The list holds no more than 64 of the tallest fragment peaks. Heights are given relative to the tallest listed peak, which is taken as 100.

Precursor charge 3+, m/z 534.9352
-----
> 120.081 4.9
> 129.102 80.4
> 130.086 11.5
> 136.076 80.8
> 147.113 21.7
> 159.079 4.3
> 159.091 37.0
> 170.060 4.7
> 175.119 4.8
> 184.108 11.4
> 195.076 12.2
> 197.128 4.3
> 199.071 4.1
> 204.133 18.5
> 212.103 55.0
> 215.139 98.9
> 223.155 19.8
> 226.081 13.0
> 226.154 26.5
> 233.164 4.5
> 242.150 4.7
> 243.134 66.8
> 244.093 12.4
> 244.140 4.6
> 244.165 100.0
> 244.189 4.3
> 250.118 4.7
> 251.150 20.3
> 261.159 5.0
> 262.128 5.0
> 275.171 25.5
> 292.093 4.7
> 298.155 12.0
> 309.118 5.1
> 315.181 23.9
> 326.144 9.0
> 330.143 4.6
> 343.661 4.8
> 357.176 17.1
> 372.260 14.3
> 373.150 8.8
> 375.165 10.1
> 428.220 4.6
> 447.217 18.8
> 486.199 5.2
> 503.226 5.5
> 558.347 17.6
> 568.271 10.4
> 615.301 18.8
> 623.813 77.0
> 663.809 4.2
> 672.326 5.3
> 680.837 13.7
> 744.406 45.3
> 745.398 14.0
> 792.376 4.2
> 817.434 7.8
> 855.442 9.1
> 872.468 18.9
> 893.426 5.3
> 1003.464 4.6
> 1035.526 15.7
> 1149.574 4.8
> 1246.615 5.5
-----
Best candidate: IENPNYQGEWKPK (confidence 99%)
Elemental formula: C73H107N19O22; Theoretical neutral mass: 1601.7838 Da; Explained intensity: 79%; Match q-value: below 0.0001; Source protein: Calnexin (TRIADDRAFT_50321, B3RYH9); Location: 310-322; Order not fixed by the main ion series: I1-E2, G8-E9
Peak assignments: {"y1+": 147.113, "y2+": 244.165, "y3+": 372.260, "y4+": 558.347, "y6+": 744.406, "y7+": 872.468, "y8+": 1035.526, "y9+": 1149.574, "y10+": 1246.615, "y10++": 623.813, "y11++": 680.837, "b2+": 243.134, "b3+": 357.176, "b5+": 568.271, "y1-H2O+": 129.102, "y1-NH3+": 130.086, "y2-H2O+": 226.154, "y7-NH3+": 855.442, "y7-NH3++": 428.220, "y10-NH3++": 615.301, "y11-NH3++": 672.326, "a2+": 215.139, "int. NP-CO": 184.108, "int. NP": 212.103, "int. EN-H2O": 226.081, "int. EN": 244.093, "int. WK": 315.181, "int. NPN": 326.144, "int. GEW": 373.150, "int. PNY": 375.165, "int. PNYQ": 503.226, "immonium Y": 136.076, "immonium W": 159.091}

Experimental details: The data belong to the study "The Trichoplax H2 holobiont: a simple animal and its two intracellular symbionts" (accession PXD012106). The sample under study is from Trichoplax sp. H2. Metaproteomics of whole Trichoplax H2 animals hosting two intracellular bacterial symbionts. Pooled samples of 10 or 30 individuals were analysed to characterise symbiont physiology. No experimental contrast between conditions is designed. The sample: material: whole animals. Digestion enzyme: trypsin. Instrument: Q Exactive (fragmentation by HCD).